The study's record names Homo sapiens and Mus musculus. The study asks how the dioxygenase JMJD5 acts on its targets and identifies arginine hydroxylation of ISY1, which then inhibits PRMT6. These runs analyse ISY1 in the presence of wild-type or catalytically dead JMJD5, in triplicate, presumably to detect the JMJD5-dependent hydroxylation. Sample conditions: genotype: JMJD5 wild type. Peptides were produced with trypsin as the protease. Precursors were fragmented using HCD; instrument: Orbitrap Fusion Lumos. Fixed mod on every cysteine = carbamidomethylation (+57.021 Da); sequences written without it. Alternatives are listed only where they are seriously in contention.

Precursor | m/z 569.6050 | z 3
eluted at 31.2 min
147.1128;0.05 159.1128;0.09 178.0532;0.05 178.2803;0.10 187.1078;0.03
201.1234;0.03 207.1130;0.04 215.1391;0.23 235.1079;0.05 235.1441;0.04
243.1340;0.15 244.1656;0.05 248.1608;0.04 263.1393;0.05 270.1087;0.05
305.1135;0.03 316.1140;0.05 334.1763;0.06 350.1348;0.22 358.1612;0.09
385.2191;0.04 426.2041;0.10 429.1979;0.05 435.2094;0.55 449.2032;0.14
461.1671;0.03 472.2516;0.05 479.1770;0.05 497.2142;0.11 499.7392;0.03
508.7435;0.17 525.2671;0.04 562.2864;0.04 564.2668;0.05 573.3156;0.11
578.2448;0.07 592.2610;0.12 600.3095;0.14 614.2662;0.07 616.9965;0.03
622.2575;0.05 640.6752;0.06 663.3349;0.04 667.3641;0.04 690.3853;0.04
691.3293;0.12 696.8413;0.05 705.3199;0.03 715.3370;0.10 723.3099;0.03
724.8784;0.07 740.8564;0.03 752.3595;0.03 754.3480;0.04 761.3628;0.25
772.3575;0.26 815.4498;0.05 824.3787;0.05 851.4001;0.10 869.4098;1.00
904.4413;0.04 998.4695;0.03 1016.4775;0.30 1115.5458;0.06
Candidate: LEDAYVFPGDGASHTK (prob. 99%)
Elemental formula: C76H111N19O26
Share of listed intensity explained: 73%
Measured neutral mass: 1705.793 Da
Ions assigned: y1 (147.1128) | int. AY-CO (207.1130) | a2 (215.1391) | int. AY (235.1079) | b2 (243.1340) | y2 (248.1608) | y5-H2O^2+ (263.1393) | int. PGD (270.1087) | int. EDA (316.1140) | int. AYV (334.1763) | int. DAY (350.1348) | b3 (358.1612) | y3 (385.2191) | y9-H2O^2+ (426.2041) | b4 (429.1979) | y9^2+ (435.2094) | int. DAYV (449.2032) | y4 (472.2516) | int. EDAY (479.1770) | y10-H2O^2+ (499.7392) | y10^2+ (508.7435) | a5 (564.2668) | b5 (592.2610) | y6 (600.3095) | a6 (663.3349) | b6 (691.3293) | y7 (715.3370) | y8-H2O (754.3480) | y8 (772.3575) | y9-H2O (851.4001) | y9 (869.4098) | y10-H2O (998.4695) | y10 (1016.4775) | y11 (1115.5458)